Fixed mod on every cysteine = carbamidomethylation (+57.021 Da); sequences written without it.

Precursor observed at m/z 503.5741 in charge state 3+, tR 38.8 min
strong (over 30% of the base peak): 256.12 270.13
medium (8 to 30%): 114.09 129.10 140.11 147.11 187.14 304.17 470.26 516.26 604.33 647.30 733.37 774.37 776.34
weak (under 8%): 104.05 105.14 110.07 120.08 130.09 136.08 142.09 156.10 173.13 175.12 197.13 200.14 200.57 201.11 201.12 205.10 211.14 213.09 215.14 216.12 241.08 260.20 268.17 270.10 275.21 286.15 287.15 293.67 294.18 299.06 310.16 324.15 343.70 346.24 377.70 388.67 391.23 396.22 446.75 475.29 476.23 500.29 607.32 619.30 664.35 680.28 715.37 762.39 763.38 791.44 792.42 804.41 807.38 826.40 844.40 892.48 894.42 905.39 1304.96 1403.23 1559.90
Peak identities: 147.11 (y1 +K), 275.21 (y2 +K), 346.24 (y3 +A), 475.29 (y4 +E), 604.33 (y5 +E), 733.37 (y6 +E), 516.26 (b4), 647.30 (b5 +M), 324.15 (b5++), 776.34 (b6 +E), 388.67 (b6++), 905.39 (b7 +E), 129.10 (y1-H2O), 130.09 (y1-NH3), 293.67 (y5-H2O++), 715.37 (y6-H2O), 844.40 (y7-H2O), 287.15 (b2-NH3), 619.30 (a5), 104.05 (imm. M), 120.08 (imm. F)
Best hit: FRPDMEEEEAKK
Confidence: 0.99
Modified residues: none
Monoisotopic mass: 1507.6977 Da
Bond coverage: 8 of 11
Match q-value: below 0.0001
Taxon: Mus musculus
Precursor neutral mass: 1507.700 Da

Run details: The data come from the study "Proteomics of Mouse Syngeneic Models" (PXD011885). Sample from Mus musculus. Experimental condition: strain: MC38; tumor type: colorectal cancer; extract: membrane-enriched fraction. Cleavage enzyme: trypsin. The spectra come from Q Exactive, and fragmentation was by HCD.